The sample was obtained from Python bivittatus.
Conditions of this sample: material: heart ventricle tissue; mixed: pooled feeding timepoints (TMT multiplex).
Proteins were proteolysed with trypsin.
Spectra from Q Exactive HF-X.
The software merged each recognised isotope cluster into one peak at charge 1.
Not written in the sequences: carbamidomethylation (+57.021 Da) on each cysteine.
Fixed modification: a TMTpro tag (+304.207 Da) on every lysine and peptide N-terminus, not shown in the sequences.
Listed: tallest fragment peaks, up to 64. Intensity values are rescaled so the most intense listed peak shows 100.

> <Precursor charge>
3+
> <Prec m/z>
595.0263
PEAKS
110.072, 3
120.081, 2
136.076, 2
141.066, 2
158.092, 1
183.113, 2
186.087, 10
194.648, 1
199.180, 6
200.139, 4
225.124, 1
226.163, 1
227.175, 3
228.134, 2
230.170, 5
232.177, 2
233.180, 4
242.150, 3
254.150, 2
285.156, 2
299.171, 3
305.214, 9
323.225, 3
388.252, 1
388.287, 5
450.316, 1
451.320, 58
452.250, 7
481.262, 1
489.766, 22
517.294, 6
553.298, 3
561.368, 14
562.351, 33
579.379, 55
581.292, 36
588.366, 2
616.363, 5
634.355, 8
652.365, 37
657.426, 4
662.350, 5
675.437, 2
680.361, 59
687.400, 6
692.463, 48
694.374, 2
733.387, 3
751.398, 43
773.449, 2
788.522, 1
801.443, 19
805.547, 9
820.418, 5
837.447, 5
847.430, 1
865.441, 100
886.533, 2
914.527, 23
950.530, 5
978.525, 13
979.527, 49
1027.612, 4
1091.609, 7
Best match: M(ox)EVANLLLQK
Confidence: 0.99
Modified residues: oxidation on M1 | Chemical formula: C67[13C]14H141N15[15N]4O22S | Monoisotopic mass: 1782.0570 Da | Bonds covered: 9 of 9 | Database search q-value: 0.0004 | Source protein: Ankyrin-3 isoform X22 (ANK3, A0A9F5N0V8) | Location: 578-587 | Protein's organism: Python bivittatus | Neutral mass: 1782.057 Da
Fragment annotation:
int(AN-CO)	158.092
int(AN)	186.087
int(LL-CO)	199.180
int(NL-CO)	200.139
y1++	226.163
int(LL)	227.175
int(NL)	228.134
int(LQ)	242.150
int(VAN)	285.156
int(ANL)	299.171
whole tag	305.214
y1	451.320
b1	452.250
b2-CH4SO	517.294
a2	553.298
y2-H2O	561.368
y2-NH3	562.351
y2	579.379
b2	581.292
b3-CH4SO	616.363
a3	652.365
b3-H2O	662.350
y3-NH3	675.437
b3	680.361
b4-CH4SO	687.400
y3	692.463
b4-H2O	733.387
b4	751.398
y4-NH3	788.522
b5-CH4SO	801.443
y4	805.547
a5	837.447
b5-H2O	847.430
b5	865.441
b6-CH4SO	914.527
a6	950.530
b6	978.525
b7-CH4SO	1027.612
b7	1091.609